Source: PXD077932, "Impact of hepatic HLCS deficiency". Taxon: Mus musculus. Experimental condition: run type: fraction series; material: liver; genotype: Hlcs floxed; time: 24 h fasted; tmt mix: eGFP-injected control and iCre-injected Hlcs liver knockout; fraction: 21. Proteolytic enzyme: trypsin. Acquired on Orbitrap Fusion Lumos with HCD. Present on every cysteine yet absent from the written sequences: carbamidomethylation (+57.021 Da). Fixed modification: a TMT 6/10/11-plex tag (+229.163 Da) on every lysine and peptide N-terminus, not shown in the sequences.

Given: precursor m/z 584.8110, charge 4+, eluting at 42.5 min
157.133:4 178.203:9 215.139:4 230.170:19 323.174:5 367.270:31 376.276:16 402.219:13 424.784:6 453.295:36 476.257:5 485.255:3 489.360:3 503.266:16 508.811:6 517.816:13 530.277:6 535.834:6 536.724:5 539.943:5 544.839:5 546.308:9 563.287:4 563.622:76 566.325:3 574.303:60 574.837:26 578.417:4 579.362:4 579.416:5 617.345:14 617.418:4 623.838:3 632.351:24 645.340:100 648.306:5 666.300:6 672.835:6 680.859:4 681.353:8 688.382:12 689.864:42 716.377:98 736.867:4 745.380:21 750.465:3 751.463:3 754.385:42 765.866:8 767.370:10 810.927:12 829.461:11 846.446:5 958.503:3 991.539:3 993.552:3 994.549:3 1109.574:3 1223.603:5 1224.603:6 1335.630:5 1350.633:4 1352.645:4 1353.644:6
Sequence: GDTAAALEDDNEGDKK (firm)
Formula: C89[13C]12H165N22[15N]3O37 | Mass error: +1.6 ppm | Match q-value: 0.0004 | Order not fixed by the main ion series: G1-D2
Assigned peaks:
y(1) +K 376.276
y(2)^2+ +K 367.270
y(3)^2+ +D 424.784
y(4)^2+ +G 453.295
y(5)^2+ +E 517.816
y(6)^2+ +N 574.837
y(7)^2+ +D 632.351
y(8)^2+ +D 689.864
y(9)^2+ +E 754.385
y(10)^2+ +L 810.927
y(11)^2+ +A 846.446
b(2) +GD 402.219
b(3) +T 503.266
b(4) +A 574.303
b(5) +A 645.340
b(6) +A 716.377
b(7) +L 829.461
b(8) +E 958.503
y(5)-H2O^2+ 508.811
y(6)-NH3^2+ 566.325
y(7)-NH3^2+ 623.838
y(8)-H2O^2+ 680.859
y(8)-NH3^2+ 681.353
y(9)-H2O^2+ 745.380
b(3)-H2O 485.255
a(4) 546.308
a(5) 617.345
a(6) 688.382
cleaved tag 230.170